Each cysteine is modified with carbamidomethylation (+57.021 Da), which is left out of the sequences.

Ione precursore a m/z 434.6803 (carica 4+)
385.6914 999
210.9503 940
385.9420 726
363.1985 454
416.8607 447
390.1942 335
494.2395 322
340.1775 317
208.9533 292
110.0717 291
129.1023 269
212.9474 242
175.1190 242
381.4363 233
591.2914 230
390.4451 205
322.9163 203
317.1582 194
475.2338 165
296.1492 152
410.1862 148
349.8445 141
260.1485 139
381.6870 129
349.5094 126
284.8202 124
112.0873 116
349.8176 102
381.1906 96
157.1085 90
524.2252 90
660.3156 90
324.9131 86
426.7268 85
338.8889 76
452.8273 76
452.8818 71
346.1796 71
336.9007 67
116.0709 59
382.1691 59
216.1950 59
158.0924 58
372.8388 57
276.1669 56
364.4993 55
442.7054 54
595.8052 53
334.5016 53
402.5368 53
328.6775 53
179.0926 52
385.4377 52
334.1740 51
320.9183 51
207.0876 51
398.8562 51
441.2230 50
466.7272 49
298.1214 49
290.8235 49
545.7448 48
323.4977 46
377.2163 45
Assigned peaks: 175.1190 is y1, 276.1669 is y2, 363.1985 is y3, 494.2395 is y4, 591.2914 is y5, 296.1492 is y5++, 157.1085 is b2++, 158.0924 is y1-NH3, 660.3156 is y6-H3PO4, 442.7054 is y8-H3PO4++, 260.1485 is b4-H3PO4++, 328.6775 is b5-H3PO4++, 524.2252 is b8-H3PO4++, 410.1862 is parent-H3PO4++++, 110.0717 is imm H, 112.0873 is imm R-NH3
Match: RRHS[+79.9663]HSHS[+79.9663]PMSTR
Probability correct: 80%
Competing matches: RRHS[+79.9663]HS[+79.9663]HSPMSTR (prob. 15%)
The site of the modification is ambiguous.
Source protein: Transformer-2 protein homolog beta (TRA2B, P62995)
Position in protein: 92-104
Taxon: Homo sapiens

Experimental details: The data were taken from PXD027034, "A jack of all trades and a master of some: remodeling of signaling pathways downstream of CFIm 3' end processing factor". Source species: Homo sapiens. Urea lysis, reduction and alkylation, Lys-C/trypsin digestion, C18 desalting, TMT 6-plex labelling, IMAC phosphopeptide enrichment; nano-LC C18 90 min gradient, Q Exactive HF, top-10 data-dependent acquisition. The sample: material: cultured cells (cell line). The data come from Q Exactive HF.